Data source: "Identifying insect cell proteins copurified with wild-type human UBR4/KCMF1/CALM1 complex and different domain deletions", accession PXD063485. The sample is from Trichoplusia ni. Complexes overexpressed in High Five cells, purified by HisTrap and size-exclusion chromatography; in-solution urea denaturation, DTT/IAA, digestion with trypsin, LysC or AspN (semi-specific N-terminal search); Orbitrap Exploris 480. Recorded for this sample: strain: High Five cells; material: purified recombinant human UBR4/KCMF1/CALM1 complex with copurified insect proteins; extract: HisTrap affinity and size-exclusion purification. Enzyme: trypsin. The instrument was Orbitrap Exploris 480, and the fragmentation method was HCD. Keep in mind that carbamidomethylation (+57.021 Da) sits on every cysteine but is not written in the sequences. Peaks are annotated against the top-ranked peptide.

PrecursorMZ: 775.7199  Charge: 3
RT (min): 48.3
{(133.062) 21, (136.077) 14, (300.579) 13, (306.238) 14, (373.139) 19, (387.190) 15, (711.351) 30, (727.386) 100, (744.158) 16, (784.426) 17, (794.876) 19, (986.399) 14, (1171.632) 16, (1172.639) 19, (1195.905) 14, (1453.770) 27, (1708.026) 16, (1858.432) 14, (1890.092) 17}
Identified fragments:
m/z 711.35: y7
m/z 1171.63: y11
m/z 1453.77: y14
m/z 727.39: y14²⁺
m/z 373.14: b3
m/z 387.19: internal SAID
m/z 136.08: immonium Y
m/z 1172.64: y11 M+1
Assignment: DQESAIDIPGQPLHISAAYSGR, 60%; or something unlisted, 40%
Precursor neutral mass: 2324.138 Da